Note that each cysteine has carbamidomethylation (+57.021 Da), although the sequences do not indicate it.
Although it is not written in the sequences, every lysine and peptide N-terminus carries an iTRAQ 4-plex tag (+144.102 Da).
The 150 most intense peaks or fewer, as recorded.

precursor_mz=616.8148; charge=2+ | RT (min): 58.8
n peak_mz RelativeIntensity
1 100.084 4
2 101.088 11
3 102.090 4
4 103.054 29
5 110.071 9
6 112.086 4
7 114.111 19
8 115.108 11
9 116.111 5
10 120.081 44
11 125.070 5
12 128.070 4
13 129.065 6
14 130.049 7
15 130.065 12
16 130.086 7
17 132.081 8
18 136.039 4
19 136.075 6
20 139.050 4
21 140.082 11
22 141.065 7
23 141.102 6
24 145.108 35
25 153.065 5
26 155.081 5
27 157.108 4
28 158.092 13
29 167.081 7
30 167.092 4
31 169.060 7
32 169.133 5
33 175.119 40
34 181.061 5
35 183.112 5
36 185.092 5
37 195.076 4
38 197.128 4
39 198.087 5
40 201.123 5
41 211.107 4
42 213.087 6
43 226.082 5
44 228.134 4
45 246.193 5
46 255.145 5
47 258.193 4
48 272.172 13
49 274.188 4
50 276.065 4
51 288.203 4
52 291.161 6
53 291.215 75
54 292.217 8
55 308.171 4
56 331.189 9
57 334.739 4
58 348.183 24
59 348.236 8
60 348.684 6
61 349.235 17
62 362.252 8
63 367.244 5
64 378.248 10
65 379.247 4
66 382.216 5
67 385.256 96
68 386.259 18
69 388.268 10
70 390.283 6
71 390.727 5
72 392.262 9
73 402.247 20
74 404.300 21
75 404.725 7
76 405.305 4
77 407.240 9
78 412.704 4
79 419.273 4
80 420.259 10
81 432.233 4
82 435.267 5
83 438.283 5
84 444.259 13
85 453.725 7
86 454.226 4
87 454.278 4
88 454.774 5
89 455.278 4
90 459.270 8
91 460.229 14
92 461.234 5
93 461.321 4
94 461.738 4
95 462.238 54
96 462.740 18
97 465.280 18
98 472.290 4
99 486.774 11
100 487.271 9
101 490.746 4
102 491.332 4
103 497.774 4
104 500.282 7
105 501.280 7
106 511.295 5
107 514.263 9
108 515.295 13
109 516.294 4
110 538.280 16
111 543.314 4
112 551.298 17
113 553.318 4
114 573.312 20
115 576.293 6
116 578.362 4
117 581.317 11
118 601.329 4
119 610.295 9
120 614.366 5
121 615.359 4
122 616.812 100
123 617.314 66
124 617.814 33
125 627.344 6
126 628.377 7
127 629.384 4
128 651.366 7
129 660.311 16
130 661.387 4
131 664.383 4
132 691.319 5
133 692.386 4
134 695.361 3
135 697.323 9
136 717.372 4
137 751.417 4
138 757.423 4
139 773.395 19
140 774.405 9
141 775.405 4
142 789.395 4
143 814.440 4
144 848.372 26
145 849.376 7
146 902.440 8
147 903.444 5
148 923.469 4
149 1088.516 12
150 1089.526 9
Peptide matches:
1) WELCDIPR (confident)
Mods: only the fixed ones
Formula: C52[13C]3H85N14[15N]O15S
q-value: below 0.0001
Protein match: Plasminogen (PLG, P00747)
Residues: 254-261
Species: Homo sapiens
Observed mass: 1231.615 Da
Order not fixed by the main ion series: none
Assignments: 175.119 y1, 272.172 y2, 385.256 y3, 500.282 y4, 660.311 y5, 773.395 y6, 902.440 y7, 331.189 b1, 460.229 b2, 573.312 b3, 848.372 b5, 157.108 y1-H2O, 158.092 y1-NH3, 255.145 y2-NH3, 367.244 y3-H2O, 432.233 a2, 616.812 precursor++, 112.086 immonium R-NH3, 145.108 tag ion, 114.111 tag reporter, 115.108 tag reporter, 116.111 tag reporter, 386.259 y3 M+1, 461.234 b2 M+1, 617.314 precursor++ M+1, 617.814 precursor++ M+2, 774.405 y6 M+1, 775.405 y6 M+2, 849.376 b5 M+1, 903.444 y7 M+1

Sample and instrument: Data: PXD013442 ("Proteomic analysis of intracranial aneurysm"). Material from Homo sapiens was analysed. Recorded for this sample: material: brain vessel tissue; groups in itraq mix: control and three intracranial aneurysm subgroups (pooled). The peptides come from proteins digested with trypsin. Instrument: LTQ Orbitrap, HCD.